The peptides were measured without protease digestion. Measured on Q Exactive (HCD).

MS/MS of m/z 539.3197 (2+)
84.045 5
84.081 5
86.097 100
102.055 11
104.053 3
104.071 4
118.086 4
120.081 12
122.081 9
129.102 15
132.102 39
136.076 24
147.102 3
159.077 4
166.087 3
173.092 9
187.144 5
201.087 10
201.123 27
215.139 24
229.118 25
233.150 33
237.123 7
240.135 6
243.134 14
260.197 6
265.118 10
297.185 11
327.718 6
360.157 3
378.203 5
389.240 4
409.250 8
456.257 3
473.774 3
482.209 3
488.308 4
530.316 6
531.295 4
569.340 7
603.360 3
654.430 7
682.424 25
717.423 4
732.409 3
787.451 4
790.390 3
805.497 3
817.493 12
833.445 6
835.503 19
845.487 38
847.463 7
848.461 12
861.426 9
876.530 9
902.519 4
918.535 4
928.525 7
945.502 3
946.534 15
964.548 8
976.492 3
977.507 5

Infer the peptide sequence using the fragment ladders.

Precursor m/z 539.3197 at 2+ works out to 1076.625 Da neutral mass.

y ladder, starting at 19.018 for water plus a proton, read from the C-terminus:
y1 132.102: +113.084 = L/I
y2 233.150: +101.048 = T
y(n) 835.503: +602.353 = a gap, left open
y(n) 964.548: +129.045 = E
Last y ion to MH+: 113.08 = L/I

For the b series, read from the N-terminus and start from a proton (1.007):
b2 243.134: +242.127 = a mass that would fit E + L/I, or K + N
b4 456.257: +213.123 = a mass that would fit G + R, or N + V
b5 569.340: +113.083 = L/I
b6 682.424: +113.084 = L/I
b7 845.487: +163.063 = Y
b8 946.534: +101.047 = T
Step from the last b ion to MH+ less water: 113.09 = L/I

From these steps alone: LE[213.123]LLYTL. I and L are not distinguished.

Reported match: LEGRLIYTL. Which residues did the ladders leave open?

213.123 Da is GR, whose residues add up to 213.123.
Calculated mass 1076.623 Da; observed 1076.625 Da.

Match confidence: 99%
Annotation:
84.045,immonium E-H2O
86.097,immonium L/I
102.055,immonium E
132.102,y1
136.076,immonium Y
215.139,a2
233.150,y2
237.123,internal-YT-CO
243.134,b2
265.118,internal-YT
378.203,y3-H2O
409.250,y7-H2O++
456.257,b4
473.774,b8++
530.316,prec-H2O++
569.340,b5
654.430,a6
682.424,b6
817.493,y7-H2O
835.503,y7
845.487,b7
918.535,a8
928.525,b8-H2O
946.534,b8
964.548,y8